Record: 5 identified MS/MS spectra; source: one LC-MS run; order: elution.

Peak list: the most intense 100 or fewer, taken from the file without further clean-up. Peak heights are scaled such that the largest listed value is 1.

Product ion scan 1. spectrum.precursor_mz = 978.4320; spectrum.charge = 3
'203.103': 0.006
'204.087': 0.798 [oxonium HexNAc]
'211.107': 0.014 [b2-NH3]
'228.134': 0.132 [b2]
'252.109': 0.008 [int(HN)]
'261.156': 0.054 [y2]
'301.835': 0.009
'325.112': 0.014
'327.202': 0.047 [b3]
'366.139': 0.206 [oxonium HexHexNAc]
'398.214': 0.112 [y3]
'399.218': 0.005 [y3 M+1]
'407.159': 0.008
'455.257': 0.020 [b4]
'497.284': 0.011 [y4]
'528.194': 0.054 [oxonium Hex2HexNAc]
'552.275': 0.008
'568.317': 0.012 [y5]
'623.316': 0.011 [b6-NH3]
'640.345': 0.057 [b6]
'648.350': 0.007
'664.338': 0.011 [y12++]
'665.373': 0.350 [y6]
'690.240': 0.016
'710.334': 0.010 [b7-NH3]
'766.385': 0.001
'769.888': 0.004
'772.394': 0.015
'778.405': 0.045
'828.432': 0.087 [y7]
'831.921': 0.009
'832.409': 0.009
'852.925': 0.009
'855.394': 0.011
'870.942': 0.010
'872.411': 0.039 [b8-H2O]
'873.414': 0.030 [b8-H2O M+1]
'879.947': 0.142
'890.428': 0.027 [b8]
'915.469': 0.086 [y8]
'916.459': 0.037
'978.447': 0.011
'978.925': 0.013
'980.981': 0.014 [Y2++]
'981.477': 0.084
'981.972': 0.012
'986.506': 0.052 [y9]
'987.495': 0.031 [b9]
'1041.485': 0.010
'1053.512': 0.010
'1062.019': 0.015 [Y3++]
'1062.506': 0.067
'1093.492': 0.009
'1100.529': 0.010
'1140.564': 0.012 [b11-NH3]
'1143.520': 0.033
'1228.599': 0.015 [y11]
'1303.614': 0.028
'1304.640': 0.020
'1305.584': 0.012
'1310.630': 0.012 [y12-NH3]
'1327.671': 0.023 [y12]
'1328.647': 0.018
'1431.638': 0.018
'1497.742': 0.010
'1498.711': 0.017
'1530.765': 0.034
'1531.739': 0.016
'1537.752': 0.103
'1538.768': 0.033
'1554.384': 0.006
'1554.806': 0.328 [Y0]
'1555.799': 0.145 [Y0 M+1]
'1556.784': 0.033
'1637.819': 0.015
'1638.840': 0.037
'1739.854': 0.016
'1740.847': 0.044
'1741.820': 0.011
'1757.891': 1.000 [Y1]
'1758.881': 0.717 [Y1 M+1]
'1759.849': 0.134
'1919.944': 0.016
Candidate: VQVQN[Glycan:HexNAc2Hex6]ASYPAVHNK - 0.90

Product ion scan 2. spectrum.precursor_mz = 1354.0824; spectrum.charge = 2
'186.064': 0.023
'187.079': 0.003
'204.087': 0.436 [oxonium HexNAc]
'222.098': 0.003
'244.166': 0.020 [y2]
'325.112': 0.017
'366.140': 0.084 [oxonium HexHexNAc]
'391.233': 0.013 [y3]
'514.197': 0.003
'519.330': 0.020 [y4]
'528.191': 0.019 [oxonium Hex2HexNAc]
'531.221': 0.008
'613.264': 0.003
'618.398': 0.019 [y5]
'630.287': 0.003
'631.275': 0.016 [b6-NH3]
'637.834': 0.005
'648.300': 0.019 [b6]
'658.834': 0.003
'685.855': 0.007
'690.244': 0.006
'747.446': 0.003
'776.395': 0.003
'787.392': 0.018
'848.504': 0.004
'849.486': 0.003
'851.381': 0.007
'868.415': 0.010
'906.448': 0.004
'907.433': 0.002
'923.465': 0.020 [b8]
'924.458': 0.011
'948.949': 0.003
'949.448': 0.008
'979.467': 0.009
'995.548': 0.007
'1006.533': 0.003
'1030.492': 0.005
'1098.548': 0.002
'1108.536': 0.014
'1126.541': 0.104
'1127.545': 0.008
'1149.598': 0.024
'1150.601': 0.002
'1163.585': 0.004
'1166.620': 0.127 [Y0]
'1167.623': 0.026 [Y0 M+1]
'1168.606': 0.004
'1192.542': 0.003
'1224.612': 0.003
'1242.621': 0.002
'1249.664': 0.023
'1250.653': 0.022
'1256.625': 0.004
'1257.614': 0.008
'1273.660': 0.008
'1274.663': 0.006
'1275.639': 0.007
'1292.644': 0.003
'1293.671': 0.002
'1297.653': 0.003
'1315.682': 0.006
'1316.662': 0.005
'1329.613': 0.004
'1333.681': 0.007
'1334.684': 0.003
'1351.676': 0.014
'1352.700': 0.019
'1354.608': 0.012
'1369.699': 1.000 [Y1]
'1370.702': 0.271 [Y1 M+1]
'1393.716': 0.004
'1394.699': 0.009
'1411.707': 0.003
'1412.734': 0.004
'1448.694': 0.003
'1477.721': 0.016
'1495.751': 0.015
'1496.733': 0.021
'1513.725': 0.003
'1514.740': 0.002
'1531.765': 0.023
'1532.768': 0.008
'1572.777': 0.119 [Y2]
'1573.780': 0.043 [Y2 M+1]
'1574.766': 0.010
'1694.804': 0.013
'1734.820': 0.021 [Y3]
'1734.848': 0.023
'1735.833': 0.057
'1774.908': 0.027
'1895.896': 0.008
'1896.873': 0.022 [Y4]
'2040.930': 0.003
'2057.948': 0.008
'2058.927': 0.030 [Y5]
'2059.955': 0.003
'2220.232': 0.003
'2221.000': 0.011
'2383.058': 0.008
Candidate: GN[Glycan:HexNAc2Hex7]FTEVKFPK - 0.90

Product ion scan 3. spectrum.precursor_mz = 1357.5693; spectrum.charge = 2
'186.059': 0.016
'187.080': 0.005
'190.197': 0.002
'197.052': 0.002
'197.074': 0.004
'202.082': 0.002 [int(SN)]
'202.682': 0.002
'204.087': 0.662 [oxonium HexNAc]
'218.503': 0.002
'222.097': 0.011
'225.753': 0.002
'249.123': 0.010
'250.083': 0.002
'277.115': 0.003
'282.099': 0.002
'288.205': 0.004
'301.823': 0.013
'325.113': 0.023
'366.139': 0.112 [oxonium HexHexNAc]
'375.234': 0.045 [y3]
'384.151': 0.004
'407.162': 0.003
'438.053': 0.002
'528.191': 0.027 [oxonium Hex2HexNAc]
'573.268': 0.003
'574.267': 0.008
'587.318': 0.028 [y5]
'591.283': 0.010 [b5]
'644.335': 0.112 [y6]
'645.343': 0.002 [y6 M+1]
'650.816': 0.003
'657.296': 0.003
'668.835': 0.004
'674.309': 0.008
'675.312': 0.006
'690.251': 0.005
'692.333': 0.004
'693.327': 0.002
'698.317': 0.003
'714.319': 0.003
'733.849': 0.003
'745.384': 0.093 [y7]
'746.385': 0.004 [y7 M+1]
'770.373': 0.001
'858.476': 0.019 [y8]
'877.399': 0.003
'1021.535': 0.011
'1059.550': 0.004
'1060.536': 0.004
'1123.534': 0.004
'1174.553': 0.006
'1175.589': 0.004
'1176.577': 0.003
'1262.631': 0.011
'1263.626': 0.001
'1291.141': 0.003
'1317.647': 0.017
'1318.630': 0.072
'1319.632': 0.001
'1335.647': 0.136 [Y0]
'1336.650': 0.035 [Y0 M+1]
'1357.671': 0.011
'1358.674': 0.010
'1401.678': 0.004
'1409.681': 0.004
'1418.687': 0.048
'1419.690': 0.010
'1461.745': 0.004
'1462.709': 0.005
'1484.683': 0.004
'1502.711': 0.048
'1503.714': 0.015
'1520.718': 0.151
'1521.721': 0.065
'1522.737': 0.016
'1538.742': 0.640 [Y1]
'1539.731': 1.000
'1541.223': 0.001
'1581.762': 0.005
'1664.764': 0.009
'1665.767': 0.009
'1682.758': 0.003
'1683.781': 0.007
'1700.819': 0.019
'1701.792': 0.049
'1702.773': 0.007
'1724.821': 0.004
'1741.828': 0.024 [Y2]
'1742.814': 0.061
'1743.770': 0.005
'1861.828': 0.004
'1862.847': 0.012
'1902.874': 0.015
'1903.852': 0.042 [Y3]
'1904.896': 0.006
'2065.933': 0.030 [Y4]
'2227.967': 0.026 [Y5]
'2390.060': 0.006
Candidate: EFSN[Glycan:HexNAc2Hex6]LTGPDSIR - 0.90

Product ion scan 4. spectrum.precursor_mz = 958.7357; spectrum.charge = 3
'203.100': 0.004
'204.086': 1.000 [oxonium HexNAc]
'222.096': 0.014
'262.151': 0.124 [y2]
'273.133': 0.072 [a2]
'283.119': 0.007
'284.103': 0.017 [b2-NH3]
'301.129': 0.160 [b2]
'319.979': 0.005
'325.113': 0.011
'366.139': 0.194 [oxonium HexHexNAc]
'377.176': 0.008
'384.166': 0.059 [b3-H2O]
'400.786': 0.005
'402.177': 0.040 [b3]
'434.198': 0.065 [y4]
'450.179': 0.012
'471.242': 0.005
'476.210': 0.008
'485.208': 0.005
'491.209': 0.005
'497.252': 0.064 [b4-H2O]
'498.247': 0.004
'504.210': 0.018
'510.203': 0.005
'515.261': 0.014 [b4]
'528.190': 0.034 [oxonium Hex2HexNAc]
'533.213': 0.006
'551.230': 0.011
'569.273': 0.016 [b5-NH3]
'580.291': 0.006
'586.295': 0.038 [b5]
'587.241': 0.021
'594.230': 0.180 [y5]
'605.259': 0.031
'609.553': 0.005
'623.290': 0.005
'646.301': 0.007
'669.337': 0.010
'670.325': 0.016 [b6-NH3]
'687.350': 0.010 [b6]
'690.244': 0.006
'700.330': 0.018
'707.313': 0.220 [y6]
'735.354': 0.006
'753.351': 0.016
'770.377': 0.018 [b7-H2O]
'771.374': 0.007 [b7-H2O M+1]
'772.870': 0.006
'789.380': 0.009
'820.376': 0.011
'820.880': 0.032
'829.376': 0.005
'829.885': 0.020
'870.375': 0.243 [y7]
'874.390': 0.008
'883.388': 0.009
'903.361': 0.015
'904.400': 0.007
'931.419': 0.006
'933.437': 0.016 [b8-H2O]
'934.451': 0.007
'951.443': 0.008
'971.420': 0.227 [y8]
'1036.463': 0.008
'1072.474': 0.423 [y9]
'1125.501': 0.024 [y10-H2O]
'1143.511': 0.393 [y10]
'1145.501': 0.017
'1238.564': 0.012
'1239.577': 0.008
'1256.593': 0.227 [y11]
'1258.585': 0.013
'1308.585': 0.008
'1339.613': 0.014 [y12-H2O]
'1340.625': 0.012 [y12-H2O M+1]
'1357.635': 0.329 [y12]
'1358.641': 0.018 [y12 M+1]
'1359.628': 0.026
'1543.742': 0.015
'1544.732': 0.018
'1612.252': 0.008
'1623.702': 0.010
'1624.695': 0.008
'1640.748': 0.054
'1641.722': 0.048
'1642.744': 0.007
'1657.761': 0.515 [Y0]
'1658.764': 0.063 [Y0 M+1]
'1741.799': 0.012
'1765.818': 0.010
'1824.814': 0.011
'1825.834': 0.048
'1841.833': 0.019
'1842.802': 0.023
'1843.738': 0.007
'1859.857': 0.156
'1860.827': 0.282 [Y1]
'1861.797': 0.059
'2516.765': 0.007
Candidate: N[Glycan:HexNAc2Hex5]WTLATTYIC[Carbamidomethyl]GDSR - 0.90

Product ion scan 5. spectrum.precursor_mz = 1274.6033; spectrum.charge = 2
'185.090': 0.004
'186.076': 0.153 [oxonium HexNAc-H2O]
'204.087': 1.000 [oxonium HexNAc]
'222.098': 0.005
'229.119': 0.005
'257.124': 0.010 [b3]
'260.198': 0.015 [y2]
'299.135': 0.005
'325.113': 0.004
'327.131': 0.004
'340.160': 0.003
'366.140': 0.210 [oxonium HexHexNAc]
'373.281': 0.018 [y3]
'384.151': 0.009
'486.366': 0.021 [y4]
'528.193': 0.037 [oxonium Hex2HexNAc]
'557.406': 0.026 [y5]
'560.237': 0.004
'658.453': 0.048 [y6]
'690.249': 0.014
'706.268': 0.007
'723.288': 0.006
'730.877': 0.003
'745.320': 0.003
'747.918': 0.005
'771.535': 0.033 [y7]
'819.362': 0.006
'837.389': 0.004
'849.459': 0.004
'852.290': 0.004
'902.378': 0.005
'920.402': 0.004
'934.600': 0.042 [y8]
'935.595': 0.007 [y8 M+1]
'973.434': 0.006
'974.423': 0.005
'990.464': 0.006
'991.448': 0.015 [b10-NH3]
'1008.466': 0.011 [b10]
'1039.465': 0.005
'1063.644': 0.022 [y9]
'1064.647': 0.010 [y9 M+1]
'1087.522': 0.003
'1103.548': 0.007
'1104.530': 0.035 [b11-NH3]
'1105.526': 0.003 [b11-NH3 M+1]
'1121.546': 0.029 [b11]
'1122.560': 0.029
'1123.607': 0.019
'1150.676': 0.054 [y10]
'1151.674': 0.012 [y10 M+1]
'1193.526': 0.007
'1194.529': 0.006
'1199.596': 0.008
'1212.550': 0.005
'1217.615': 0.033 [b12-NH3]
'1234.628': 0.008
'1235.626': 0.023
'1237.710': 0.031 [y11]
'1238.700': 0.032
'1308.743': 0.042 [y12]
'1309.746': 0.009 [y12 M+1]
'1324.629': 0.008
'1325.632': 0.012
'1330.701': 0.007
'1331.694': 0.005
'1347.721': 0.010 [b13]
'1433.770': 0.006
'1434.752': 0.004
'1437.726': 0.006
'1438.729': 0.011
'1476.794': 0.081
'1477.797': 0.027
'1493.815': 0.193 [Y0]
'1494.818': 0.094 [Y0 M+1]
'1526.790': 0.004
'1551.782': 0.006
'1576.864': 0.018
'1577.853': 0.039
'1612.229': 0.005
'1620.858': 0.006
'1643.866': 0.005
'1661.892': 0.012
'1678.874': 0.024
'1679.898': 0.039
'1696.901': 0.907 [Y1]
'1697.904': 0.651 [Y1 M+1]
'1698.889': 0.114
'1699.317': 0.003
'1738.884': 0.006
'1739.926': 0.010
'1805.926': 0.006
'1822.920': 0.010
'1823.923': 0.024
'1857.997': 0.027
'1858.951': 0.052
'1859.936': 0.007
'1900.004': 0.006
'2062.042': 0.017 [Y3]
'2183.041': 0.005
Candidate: AN[Glycan:HexNAc2Hex4]ASSEYLTALLIK - 0.90

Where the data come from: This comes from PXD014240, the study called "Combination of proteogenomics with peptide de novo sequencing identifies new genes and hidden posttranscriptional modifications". In terms of species, the sample is from Sordaria macrospora. The sample: strain: R19027 (wild type); genotype: wild type; genome: PRJNA391581; material: mycelium; time: 7 days; medium: BMM liquid medium; method: trypsin digestion, pH 8. Cleavage enzyme: trypsin.